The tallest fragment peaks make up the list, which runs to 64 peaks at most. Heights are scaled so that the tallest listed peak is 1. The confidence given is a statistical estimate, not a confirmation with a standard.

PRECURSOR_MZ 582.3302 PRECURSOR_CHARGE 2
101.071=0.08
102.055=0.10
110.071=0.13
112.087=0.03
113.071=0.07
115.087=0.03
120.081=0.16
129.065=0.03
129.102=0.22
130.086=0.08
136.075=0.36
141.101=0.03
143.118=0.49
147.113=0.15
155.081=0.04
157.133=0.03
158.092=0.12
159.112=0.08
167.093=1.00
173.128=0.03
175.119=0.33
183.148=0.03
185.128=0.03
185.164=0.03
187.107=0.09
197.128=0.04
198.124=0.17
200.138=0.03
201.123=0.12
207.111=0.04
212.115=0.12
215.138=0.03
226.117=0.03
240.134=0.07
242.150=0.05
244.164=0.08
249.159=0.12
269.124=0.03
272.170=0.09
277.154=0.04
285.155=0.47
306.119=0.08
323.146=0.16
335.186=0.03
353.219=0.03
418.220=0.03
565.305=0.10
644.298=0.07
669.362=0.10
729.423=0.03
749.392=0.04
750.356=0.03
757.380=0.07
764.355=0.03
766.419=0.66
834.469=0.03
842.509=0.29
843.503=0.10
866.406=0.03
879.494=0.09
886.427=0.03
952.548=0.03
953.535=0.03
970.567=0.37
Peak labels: R-NH3 immonium 112.087; a1 143.118; y1-NH3 158.092; y1 175.119; b2 285.155; y6++ 335.186; y6 669.362; y7-NH3 749.392; y7 766.419; y8 879.494
Best hit: (+57.02)-INIPPPSVNR
Match confidence: 35%
Measured neutral mass: 1162.646 Da

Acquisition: Sample species: Mus musculus. Biotin-coupled circDmbt1 or control RNA probe bound to avidin magnetic beads, incubated with intestinal crypt protein extract; bound proteins eluted, silver stained and analysed by LC-MS/MS on a Q Exactive. The sample: material: intestinal crypt protein extract; treatment: circDmbt1 RNA probe pull-down; extract: biotin RNA probe pull-down eluate. enzyme=trypsin. Mass spectrometer Q Exactive, fragmentation HCD.